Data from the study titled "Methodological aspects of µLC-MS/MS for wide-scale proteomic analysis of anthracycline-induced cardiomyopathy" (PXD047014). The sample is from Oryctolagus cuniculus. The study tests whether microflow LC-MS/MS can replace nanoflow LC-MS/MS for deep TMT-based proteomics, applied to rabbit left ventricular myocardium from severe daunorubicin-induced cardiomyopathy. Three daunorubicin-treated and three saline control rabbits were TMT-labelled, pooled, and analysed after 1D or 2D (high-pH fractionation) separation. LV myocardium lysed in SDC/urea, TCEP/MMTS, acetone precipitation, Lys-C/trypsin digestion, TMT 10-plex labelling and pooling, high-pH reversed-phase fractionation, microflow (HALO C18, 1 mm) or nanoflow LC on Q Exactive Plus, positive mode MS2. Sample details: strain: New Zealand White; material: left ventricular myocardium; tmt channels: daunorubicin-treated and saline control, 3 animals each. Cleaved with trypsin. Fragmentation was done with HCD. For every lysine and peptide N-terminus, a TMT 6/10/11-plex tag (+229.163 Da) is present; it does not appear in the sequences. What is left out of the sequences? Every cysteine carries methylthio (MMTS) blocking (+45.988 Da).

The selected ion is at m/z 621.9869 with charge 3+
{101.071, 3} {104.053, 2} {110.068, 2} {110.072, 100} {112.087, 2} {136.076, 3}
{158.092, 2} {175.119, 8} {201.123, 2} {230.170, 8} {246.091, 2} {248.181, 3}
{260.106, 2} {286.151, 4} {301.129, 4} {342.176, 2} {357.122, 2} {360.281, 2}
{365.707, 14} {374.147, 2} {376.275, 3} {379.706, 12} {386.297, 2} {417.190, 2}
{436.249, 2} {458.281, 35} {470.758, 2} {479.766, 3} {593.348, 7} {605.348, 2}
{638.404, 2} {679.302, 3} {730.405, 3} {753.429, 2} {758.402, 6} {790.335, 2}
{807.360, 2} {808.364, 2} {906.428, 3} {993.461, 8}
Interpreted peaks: 175.12 -> y1, 679.30 -> y5, 807.36 -> y6, 906.43 -> y7, 993.46 -> y8, 458.28 -> b2, 758.40 -> b4, 379.71 -> b4++, 436.25 -> b5++, 479.77 -> b6++, 158.09 -> y1-NH3, 286.15 -> y2-NH3, 417.19 -> y3-NH3, 790.34 -> y6-NH3, 470.76 -> b6-H2O++, 593.35 -> a3, 730.41 -> a4, 201.12 -> int. IS, 246.09 -> int. NM, 260.11 -> int. MQ, 301.13 -> int. YH, 342.18 -> int. VQN, 374.15 -> int. QNM, 101.07 -> Q immonium, 104.05 -> M immonium, 110.07 -> H immonium, 112.09 -> R-NH3 immonium, 136.08 -> Y immonium, 230.17 -> cleaved tag, 808.36 -> y6 13C
Interpretation: LDYHISVQNMMQR (0.99)
Formula: C77[13C]4H131N22[15N]O23S2
Precursor error: +2.9 ppm
Intensity explained: 88%